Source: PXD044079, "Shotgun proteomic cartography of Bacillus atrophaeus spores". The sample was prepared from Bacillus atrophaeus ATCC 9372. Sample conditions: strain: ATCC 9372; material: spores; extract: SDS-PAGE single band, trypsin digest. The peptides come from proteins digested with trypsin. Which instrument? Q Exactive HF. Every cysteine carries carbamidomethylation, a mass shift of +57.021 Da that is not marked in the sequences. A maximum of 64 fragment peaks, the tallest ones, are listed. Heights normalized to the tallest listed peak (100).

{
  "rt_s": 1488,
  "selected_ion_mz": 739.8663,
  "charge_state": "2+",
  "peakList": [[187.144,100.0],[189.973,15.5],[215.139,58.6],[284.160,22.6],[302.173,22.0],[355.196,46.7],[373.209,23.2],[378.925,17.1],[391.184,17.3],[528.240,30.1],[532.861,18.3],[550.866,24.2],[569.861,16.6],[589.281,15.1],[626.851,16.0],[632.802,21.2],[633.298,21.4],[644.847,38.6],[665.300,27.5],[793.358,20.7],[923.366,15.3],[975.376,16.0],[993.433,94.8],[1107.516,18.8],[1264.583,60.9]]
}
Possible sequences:
* TLSAIAEQHHDEK: 0.99
Mods: none
Molecular formula: C62H99N19O23
Precursor mass error: +1.3 ppm
Explained intensity: 75%
Bond coverage: 8 of 12
Protein: Proline--tRNA ligase (proS, A0ABN3Z888)
Residues: 448-460
Order taken from the database: T1-L2, A6-E7, D11-K13
What each peak is: 187.144: a2, 993.433: y8, 1264.583: y11, 215.139: b2, 355.196: b4-H2O, 528.240: y4, 665.300: y5, 373.209: b4, 284.160: b3-H2O, 302.173: b3, 633.298: y11^2+ isotope, 632.802: y11^2+, 793.358: y6, 391.184: y3, 589.281: y10^2+